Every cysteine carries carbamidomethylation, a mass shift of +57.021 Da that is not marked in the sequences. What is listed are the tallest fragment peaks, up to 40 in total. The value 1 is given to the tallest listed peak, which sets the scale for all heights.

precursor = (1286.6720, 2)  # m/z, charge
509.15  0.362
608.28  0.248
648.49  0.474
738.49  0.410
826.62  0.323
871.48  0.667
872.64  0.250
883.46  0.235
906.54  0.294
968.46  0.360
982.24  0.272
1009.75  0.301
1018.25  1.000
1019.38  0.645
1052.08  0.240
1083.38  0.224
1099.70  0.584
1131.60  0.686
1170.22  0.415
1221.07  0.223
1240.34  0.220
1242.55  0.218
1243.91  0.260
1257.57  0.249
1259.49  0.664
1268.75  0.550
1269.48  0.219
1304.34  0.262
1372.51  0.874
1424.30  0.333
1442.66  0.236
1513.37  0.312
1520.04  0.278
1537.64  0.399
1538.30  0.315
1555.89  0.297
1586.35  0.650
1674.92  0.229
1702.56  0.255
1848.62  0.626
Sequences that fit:
#1 TPGDQILNFTILQIFPFTYESK (0.90)
Mods: none | Formula: C122H182N26O35 | Calculated monoisotopic mass: 2571.3261 Da | Matched intensity: 38% | Taxon: Homo sapiens | Observed mass: 2571.329 Da | Residues the ladder does not order: T1-F9, T10-I11, P16-K22
Fragment ions:
509.15  0.362 [?]
608.28  0.248 [?]
648.49  0.474 [?]
738.49  0.410 [?]
826.62  0.323 [?]
871.48  0.667 [y7]
872.64  0.250 [y7 iso1]
883.46  0.235 [?]
906.54  0.294 [?]
968.46  0.360 [b9-H2O]
982.24  0.272 [?]
1009.75  0.301 [?]
1018.25  1.000 [y8]
1019.38  0.645 [y8 iso1]
1052.08  0.240 [?]
1083.38  0.224 [?]
1099.70  0.584 [?]
1131.60  0.686 [y9]
1170.22  0.415 [?]
1221.07  0.223 [?]
1240.34  0.220 [?]
1242.55  0.218 [y10-NH3]
1243.91  0.260 [?]
1257.57  0.249 [?]
1259.49  0.664 [y10]
1268.75  0.550 [?]
1269.48  0.219 [?]
1304.34  0.262 [?]
1372.51  0.874 [y11]
1424.30  0.333 [?]
1442.66  0.236 [?]
1513.37  0.312 [?]
1520.04  0.278 [?]
1537.64  0.399 [?]
1538.30  0.315 [?]
1555.89  0.297 [?]
1586.35  0.650 [y13]
1674.92  0.229 [?]
1702.56  0.255 [?]
1848.62  0.626 [?]

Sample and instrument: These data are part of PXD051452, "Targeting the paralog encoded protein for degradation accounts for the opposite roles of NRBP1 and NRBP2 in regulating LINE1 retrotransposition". Sampled organism(s): Homo sapiens. The sample: strain: MCF-7; material: cells; extract: immunoprecipitate, in-gel trypsin digest. The enzyme used for digestion was trypsin. The fragment scans are low resolution (about ±0.5 m/z).